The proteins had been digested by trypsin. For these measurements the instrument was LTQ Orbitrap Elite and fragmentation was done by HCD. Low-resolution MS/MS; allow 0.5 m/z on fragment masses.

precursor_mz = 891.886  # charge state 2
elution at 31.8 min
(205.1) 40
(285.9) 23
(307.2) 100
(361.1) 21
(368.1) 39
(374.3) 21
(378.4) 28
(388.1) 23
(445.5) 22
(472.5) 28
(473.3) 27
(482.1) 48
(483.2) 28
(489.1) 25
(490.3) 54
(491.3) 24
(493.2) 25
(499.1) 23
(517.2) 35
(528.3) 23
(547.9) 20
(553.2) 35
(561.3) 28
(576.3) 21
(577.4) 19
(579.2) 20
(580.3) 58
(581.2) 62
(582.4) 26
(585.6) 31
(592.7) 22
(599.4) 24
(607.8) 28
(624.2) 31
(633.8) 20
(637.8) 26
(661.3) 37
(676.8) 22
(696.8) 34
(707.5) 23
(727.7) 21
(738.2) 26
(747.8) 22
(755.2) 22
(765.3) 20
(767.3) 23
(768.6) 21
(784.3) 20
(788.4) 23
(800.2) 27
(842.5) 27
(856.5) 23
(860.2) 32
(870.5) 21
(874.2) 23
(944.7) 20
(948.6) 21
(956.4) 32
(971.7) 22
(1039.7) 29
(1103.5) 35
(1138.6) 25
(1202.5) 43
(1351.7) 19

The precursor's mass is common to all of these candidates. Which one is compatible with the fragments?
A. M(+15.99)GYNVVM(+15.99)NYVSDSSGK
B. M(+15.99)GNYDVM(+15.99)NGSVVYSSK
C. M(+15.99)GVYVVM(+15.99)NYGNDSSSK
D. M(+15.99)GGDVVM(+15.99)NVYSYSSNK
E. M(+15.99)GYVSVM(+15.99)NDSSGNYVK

Option: A; peptide: M(+15.99)GYNVVM(+15.99)NYVSDSSGK.

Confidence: 99%
Assigned peaks:
| m/z | ion |
|---|---|
| 378.4 | y4 |
| 493.2 | y5 +D |
| 580.3 | y6 +S |
| 842.5 | y8 +YV |
| 956.4 | y9 +N |
| 1103.5 | y10 +M(+15.99) |
| 1202.5 | y11 +V |
| 205.1 | b2 +M(+15.99)G |
| 368.1 | b3 +Y |
| 482.1 | b4 +N |
| 581.2 | b5 +V |
| 361.1 | y4-NH3 |
| 553.2 | a5 |